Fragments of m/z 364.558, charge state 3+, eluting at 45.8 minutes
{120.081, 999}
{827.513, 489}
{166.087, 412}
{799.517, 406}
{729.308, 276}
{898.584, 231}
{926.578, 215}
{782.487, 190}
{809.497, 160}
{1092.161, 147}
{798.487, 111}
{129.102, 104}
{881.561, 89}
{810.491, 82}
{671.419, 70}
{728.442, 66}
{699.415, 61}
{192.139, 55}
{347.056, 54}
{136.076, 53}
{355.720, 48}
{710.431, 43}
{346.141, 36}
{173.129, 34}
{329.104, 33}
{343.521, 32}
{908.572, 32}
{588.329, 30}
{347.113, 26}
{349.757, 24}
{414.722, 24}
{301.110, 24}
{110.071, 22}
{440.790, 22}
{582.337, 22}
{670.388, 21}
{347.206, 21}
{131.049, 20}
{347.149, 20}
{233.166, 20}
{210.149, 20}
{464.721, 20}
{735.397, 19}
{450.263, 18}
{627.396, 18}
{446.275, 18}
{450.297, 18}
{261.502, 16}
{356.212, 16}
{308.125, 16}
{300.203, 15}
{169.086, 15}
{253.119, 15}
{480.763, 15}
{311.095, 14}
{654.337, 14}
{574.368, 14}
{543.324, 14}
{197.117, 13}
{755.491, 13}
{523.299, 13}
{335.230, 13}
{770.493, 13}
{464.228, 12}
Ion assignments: 166.087: y1+ +F, 129.102: b2++ +KK, 627.396: b5+ +DRV, 728.442: b6+ +T, 827.513: b7+ +V, 926.578: b8+ +V, 710.431: b6-H2O+, 355.720: b6-H2O++, 356.212: b6-NH3++, 809.497: b7-H2O+, 810.491: b7-NH3+, 908.572: b8-H2O+, 799.517: a7+, 898.584: a8+, 120.081: imm. F
Putative IDs:
1) KKDRVTVVF (prob. 99%)
Mods: none | Molecular formula: C50H86N14O13 | Calculated mass: 1090.6499 Da | Explained intensity: 64% | Species: Homo sapiens | Observed mass: 1090.652 Da

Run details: Source species: Homo sapiens. Sample conditions: material: primary tumor tissue (colon); clinical group: colorectal adenocarcinoma; extract: HLA class I peptides (W6/32 immunoprecipitation). No protease was used to prepare these peptides. Measured on Orbitrap Ascend.